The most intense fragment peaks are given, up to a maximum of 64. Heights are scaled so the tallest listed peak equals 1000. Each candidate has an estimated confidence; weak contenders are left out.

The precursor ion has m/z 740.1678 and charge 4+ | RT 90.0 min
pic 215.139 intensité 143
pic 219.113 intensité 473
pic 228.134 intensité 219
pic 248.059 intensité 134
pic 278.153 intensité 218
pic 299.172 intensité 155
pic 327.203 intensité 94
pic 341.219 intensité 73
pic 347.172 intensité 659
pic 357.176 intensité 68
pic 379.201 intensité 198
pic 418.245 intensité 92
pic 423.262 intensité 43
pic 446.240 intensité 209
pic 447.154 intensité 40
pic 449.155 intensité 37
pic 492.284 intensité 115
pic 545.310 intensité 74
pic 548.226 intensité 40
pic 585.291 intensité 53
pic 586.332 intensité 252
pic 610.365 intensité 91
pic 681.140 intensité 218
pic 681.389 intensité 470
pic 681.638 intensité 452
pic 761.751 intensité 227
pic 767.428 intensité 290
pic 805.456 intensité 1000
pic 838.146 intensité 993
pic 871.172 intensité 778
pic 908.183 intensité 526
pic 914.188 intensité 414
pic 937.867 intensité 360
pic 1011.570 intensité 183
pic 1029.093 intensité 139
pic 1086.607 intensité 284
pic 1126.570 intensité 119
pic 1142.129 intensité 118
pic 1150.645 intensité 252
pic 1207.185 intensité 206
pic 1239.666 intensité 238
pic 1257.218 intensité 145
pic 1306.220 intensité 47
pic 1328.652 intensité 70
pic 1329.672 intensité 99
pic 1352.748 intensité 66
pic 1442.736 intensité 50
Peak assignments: 278.153 [y2 +MK], 379.201 [y3 +T], 492.284 [y4 +L], 610.365 [y16+++], 1029.093 [y18++ +LD], 1086.607 [y19++ +D], 1150.645 [y20++ +Q], 767.428 [y20+++], 1207.185 [y21++ +L], 838.146 [y22+++ +V], 871.172 [y23+++ +V], 219.113 [b2 +FA], 347.172 [b3 +Q], 446.240 [b4 +V], 545.310 [b5 +V], 1142.129 [y20-NH3++], 1239.666 [b11-H2O], 418.245 [a4], 215.139 [internal LT], 228.134 [internal QV], 299.172 [internal AQV], 327.203 [internal QVV], 341.219 [internal VLQ], 357.176 [internal LQD]
Match: FAQVVLQDLDKKENGLRDILAVLTMK
Certainty: probable, 90%
Modified residues: none
Error: +0.0 ppm
Cleavages seen: 11 of 25
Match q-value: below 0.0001
Protein's organism: Mus musculus
Observed mass: 2956.642 Da

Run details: The origin of the sample is Mus musculus. Experimental condition: material: nuclear extract; extract: GFP-trap immunoprecipitate. Peptides were produced with trypsin as the protease. Instrument: Q Exactive HF-X; fragmentation: HCD.